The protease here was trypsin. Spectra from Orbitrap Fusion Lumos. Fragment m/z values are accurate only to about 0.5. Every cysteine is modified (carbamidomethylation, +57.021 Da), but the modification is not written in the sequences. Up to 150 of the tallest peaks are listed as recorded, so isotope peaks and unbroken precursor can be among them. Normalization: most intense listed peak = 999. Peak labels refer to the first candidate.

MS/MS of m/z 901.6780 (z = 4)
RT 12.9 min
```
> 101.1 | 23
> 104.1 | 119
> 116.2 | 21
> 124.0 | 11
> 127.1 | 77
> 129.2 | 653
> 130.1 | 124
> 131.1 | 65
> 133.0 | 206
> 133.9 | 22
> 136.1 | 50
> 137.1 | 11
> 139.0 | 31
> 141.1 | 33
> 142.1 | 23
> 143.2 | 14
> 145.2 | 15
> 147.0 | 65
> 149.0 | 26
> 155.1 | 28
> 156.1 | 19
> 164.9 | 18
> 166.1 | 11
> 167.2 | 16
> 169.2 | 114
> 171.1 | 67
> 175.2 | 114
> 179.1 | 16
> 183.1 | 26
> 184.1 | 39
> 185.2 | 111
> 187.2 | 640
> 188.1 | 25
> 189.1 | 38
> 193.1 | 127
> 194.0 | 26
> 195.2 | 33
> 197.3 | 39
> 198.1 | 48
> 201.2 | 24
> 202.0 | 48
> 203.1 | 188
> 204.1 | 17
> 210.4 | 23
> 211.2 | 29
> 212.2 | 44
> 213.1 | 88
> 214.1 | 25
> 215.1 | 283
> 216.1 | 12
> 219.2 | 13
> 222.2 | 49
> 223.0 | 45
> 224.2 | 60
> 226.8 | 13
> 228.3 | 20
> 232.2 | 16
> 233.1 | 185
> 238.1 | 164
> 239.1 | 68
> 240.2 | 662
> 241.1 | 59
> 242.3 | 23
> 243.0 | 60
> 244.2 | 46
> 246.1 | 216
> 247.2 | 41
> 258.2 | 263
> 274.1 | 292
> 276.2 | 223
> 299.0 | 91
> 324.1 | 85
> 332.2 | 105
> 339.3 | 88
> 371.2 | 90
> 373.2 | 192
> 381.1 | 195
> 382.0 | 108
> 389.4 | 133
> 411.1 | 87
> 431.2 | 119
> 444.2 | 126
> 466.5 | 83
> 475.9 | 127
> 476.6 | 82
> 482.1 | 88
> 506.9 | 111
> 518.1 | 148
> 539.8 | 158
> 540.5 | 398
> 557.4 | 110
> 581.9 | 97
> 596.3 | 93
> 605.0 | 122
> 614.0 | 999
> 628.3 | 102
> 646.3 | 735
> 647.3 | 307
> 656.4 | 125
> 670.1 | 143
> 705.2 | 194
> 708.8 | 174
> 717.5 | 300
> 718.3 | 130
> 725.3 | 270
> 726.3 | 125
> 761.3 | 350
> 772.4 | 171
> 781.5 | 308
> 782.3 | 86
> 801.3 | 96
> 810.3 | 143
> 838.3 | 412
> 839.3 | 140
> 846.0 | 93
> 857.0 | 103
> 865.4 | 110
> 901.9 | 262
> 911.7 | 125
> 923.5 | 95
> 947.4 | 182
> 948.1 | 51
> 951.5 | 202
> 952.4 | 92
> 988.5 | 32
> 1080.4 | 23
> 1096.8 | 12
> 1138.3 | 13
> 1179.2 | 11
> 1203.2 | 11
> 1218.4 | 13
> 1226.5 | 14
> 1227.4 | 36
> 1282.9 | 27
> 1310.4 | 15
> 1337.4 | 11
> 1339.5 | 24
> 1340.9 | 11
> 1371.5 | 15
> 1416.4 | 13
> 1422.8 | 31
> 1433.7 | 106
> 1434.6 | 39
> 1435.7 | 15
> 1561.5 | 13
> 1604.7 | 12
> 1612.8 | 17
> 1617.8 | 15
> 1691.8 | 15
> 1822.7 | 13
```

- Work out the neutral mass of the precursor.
  3602.683 Da, calculated as (m/z − 1.00728) × 4.

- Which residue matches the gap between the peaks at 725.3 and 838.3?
  The separation is 113.0, consistent with leucine or isoleucine (L/I) at residue mass 113.1.

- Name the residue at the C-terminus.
  Lysine, i.e. K.

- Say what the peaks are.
  y1 +K 147.0, y2 +E 276.2, y4 2+ +RD 274.1, y5 +V 646.3, y6 +D 761.3, y13 1433.7, y13 2+ 717.5, y14 2+ +K 781.5, y15 2+ +E 846.0, y16 2+ +M 911.7, y17 2+ +A 947.4, b2 +DV 215.1, b6 725.3, b7 +L 838.3, b8 +L 951.5, b9 2+ +Q 540.5, b10 2+ +M[Oxidation] 614.0, b11 +L 1339.5, b13 +CL 1612.8, y1-H2O 129.2, y2-H2O 258.2, y3-H2O 373.2, y5-H2O 628.3, a2 187.2, a8 923.5, imm(M) 104.1, y5 iso1 647.3, b6 iso1 726.3, b7 iso1 839.3, b8 iso1 952.4, y13 iso1 1434.6

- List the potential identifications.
  DVMQNHLLQM[Oxidation]LCLVAMEKPASTNSDDVRDEK 0.95

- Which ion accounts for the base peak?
  At m/z 614.0 the ion is b10 2+, which denotes the first 10 residues (DVMQNHLLQM), charge 2+.

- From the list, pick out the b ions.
  b2, b6, b7, b8, b9, b10, b11 and b13.

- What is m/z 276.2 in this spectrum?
  Ion y2 is the peak at m/z 276.2: the last 2 residues (EK), charge 1+.